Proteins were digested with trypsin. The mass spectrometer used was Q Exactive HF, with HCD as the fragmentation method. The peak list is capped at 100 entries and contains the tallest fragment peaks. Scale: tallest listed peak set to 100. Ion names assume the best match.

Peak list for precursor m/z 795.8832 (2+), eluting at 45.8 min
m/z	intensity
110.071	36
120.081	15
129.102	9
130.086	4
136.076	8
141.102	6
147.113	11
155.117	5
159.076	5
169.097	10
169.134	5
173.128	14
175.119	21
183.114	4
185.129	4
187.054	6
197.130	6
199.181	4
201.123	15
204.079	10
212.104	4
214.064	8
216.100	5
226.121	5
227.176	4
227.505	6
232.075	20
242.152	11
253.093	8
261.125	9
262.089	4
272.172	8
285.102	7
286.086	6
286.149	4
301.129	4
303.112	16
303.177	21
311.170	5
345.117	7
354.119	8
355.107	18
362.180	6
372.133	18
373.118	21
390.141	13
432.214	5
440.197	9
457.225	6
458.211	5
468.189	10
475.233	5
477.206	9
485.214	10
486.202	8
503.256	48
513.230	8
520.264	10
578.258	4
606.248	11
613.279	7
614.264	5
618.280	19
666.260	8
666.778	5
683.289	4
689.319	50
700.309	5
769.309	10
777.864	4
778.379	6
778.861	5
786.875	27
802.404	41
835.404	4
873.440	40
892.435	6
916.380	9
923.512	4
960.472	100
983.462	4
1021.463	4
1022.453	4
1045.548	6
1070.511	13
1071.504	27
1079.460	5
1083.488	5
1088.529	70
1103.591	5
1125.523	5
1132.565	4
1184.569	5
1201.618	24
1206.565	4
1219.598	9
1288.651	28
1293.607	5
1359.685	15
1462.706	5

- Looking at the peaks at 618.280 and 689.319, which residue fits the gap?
  A residue mass of 71.037, that of alanine (A), matches the observed gap of 71.039.

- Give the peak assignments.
  159.076 internal AS
173.128 internal SL-CO
175.119 y1
183.114 internal SL-H2O
185.129 internal AI
201.123 internal SL
204.079 a2
214.064 b2-H2O
232.075 b2
285.102 b3-H2O
286.086 b3-NH3
286.149 y2-NH3
303.112 b3
303.177 y2
372.133 b4-H2O
373.118 b4-NH3
390.141 b4
432.214 y3
485.214 b5-H2O
486.202 b5-NH3
503.256 y4
613.279 b6-H2O
614.264 b6-NH3
618.280 y5
689.319 y6
700.309 b7-H2O
786.875 precursor-H2O²⁺
802.404 y7
873.440 y8
960.472 y9
1071.504 y10-NH3
1088.529 y10
1201.618 y11
1288.651 y12
1359.685 y13
1462.706 y14

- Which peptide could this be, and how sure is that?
  QCASLQSAIADAEQR (99%)

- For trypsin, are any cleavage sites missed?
  There are none.